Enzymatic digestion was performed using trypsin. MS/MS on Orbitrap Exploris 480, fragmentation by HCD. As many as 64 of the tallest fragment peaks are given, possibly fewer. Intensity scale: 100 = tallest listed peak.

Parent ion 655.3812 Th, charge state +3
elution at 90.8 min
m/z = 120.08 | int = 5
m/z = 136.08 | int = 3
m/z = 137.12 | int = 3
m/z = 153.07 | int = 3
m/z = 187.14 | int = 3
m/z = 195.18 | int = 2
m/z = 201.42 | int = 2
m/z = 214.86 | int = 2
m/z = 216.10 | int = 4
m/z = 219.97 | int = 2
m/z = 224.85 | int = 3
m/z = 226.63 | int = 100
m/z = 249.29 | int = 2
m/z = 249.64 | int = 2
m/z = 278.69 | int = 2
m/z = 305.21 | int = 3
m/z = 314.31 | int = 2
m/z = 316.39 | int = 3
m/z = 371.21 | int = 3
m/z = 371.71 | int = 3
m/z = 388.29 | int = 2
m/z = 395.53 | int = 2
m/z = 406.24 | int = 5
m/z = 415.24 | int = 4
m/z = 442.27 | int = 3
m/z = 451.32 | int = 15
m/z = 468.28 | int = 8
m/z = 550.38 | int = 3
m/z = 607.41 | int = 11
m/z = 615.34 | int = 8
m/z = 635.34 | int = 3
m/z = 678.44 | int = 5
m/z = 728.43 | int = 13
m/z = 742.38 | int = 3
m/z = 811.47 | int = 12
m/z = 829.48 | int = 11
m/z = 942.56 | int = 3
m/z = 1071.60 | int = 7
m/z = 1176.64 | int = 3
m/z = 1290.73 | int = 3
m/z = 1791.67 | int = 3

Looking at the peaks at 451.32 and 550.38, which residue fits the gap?
The gap amounts to 99.06; the matching residue is valine (V) at residue mass 99.07.

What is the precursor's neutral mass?
The expression (m/z − 1.00728) × 3 evaluates to 1963.122 Da.

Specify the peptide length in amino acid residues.
12 residues long.

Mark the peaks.
ion	m/z
y1	451.32
y2	550.38
y3	607.41
y4	678.44
b1	468.28
b2	615.34
b3	728.43
b4	829.48
b5	942.56
b6	1071.60
b4-H2O	811.47
imm F	120.08
imm Y	136.08
intact tag	305.21

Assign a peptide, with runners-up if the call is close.
[TMTpro]-YFLTLENTAGVK[TMTpro] (0.99)

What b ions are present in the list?
b1, b2, b3, b4, b5 and b6.